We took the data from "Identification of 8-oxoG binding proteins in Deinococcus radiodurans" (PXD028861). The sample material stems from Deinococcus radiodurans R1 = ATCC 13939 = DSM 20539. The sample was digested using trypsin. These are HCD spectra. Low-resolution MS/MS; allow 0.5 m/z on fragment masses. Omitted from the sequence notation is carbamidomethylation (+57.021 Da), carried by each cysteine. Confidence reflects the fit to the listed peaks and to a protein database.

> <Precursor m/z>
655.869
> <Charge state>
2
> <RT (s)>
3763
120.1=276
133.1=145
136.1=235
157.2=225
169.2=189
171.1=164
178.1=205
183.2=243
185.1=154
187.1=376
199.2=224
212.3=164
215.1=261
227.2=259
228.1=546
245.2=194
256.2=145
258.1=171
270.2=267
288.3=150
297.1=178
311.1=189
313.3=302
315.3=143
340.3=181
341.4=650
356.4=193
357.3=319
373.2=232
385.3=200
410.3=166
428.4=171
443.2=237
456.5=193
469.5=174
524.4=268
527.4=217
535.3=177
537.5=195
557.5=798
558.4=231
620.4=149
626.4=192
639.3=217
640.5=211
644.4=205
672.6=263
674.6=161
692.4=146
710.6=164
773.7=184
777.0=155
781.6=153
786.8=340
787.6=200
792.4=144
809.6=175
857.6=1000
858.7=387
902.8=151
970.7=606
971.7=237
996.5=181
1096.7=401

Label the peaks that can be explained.
557.5 is y5, 672.6 is y6, 786.8 is y7, 857.6 is y8, 970.7 is y9, 228.1 is b3, 341.4 is b4, 313.3 is y3-H2O or a4, 558.4 is y5 isotope, 787.6 is y7 isotope, 858.7 is y8 isotope, 971.7 is y9 isotope

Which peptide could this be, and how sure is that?
GGIILANDPEIAK
Conf.: very strong, 99%